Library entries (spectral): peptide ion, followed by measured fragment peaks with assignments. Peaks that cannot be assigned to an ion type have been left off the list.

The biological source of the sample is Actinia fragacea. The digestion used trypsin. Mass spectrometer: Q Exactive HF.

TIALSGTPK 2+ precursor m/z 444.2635
	m/z=129.102 | ab=0.228 | annotation=y1-H2O
	m/z=130.086 | ab=0.083 | annotation=y1-NH3
	m/z=147.112 | ab=0.129 | annotation=y1
	m/z=187.144 | ab=1.000 | annotation=a2
	m/z=197.128 | ab=0.028 | annotation=b2-H2O
	m/z=215.139 | ab=0.217 | annotation=b2
	m/z=226.154 | ab=0.059 | annotation=y2-H2O
	m/z=240.134 | ab=0.158 | annotation=int. LSG-H2O
	m/z=244.165 | ab=0.377 | annotation=y2
	m/z=258.144 | ab=0.083 | annotation=int. LSG
	m/z=272.159 | ab=0.020 | annotation=int. ALS
	m/z=286.175 | ab=0.046 | annotation=b3
	m/z=345.212 | ab=0.020 | annotation=y3
	m/z=384.223 | ab=0.039 | annotation=y4-H2O
	m/z=402.233 | ab=0.029 | annotation=y4
	m/z=471.256 | ab=0.029 | annotation=y5-H2O
	m/z=489.265 | ab=0.086 | annotation=y5
	m/z=584.338 | ab=0.023 | annotation=y6-H2O
	m/z=602.348 | ab=0.096 | annotation=y6
	m/z=655.375 | ab=0.092 | annotation=y7-H2O
	m/z=673.386 | ab=0.434 | annotation=y7
Assignment confidence: 0.99